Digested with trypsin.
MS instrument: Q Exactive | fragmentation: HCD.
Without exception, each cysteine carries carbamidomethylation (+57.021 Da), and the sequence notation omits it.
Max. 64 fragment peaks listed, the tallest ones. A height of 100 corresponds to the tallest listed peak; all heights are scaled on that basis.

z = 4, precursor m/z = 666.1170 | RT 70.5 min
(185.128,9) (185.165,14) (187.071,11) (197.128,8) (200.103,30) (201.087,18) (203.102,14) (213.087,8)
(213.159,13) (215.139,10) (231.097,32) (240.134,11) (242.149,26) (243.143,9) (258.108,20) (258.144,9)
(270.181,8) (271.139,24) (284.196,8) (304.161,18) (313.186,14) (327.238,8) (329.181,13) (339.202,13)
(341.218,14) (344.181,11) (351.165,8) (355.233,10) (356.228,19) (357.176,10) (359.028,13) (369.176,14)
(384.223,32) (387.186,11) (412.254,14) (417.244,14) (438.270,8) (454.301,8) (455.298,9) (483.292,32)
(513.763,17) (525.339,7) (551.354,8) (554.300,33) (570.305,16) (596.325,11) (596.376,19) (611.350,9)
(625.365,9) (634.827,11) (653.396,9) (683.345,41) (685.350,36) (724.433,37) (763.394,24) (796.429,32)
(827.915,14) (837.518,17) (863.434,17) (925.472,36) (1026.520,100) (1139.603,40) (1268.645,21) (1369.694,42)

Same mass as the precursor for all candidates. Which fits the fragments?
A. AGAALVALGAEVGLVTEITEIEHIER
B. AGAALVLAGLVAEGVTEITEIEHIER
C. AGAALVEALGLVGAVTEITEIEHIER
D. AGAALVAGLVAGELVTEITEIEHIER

B, AGAALVLAGLVAEGVTEITEIEHIER. How many b and y ions match? 19 for A, 24 for B, 18 for C and 20 for D.

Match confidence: confident
Peaks accounted for: 304.161 -> y2 +ER; 417.244 -> y3 +I; 554.300 -> y4 +H; 683.345 -> y5 +E; 796.429 -> y6 +I; 925.472 -> y7 +E; 1026.520 -> y8 +T; 513.763 -> y8^2+; 1139.603 -> y9 +I; 570.305 -> y9^2+; 1268.645 -> y10 +E; 634.827 -> y10^2+; 1369.694 -> y11 +T; 685.350 -> y11^2+; 763.394 -> y13^2+ +GV; 827.915 -> y14^2+ +E; 863.434 -> y15^2+ +A; 200.103 -> b3 +AGA; 271.139 -> b4 +A; 384.223 -> b5 +L; 483.292 -> b6 +V; 596.376 -> b7 +L; 724.433 -> b9 +AG; 837.518 -> b10 +L; 243.143 -> a4; 356.228 -> a5; 455.298 -> a6; 185.128 -> AL internal; 185.165 -> LV-CO internal; 187.071 -> EG internal; 197.128 -> IT-H2O internal; 201.087 -> AE internal; 203.102 -> TE-CO internal; 213.087 -> TE-H2O internal; 213.159 -> LV internal; 215.139 -> IT internal; 231.097 -> TE internal; 240.134 -> GVT-H2O internal; 242.149 -> LAG internal; 258.108 -> AEG internal; 258.144 -> GVT internal; 270.181 -> GLV internal; 284.196 -> ALV internal; 313.186 -> GAAL internal; 341.218 -> VLAG internal; 344.181 -> TEI internal; 355.233 -> AALV internal; 357.176 -> VAEG internal; 387.186 -> EGVT internal